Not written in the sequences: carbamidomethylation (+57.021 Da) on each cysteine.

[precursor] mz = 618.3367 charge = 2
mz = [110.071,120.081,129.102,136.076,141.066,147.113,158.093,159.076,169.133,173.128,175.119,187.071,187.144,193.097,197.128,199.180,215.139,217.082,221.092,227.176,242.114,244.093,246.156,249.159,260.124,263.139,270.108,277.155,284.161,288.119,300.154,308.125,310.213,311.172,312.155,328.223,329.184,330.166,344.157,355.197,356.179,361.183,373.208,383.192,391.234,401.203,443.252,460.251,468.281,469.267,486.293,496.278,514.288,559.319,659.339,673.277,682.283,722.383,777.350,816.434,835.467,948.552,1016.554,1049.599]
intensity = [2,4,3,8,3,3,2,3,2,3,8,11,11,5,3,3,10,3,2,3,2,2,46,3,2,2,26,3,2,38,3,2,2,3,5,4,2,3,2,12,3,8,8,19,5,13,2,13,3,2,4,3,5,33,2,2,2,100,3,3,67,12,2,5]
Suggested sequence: ADTLLYVVDAR
Confidence in the match: confident, 99%
Elemental formula: C55H90N14O18
Calculated mass: 1234.6558 Da
Share of listed intensity explained: 87%
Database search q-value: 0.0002
From protein: Arginine--tRNA ligase (argS, A0AA37BZF1)
Residues: 351-361
Annotation: 175.119 y1, 246.156 y2, 361.183 y3, 460.251 y4, 559.319 y5, 722.383 y6, 835.467 y7, 948.552 y8, 1049.599 y9, 187.071 b2, 288.119 b3, 401.203 b4, 514.288 b5, 158.093 y1-NH3, 344.157 y3-NH3, 270.108 b3-H2O, 383.192 b4-H2O, 496.278 b5-H2O, 659.339 b6-H2O, 159.076 a2, 260.124 a3, 373.208 a4, 486.293 a5, 187.144 int(TL-CO), 197.128 int(TL-H2O), 199.180 int(LL-CO), 215.139 int(TL), 217.082 int(DT), 227.176 int(LL), 249.159 int(LY-CO), 263.139 int(YV), 277.155 int(LY), 310.213 int(TLL-H2O), 312.155 int(DTL-H2O), 328.223 int(TLL), 330.166 int(DTL), 443.252 int(DTLL), 136.076 immonium Y

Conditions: Protein cleavage by trypsin. MS instrument: Orbitrap Exploris 480 | fragmentation: HCD.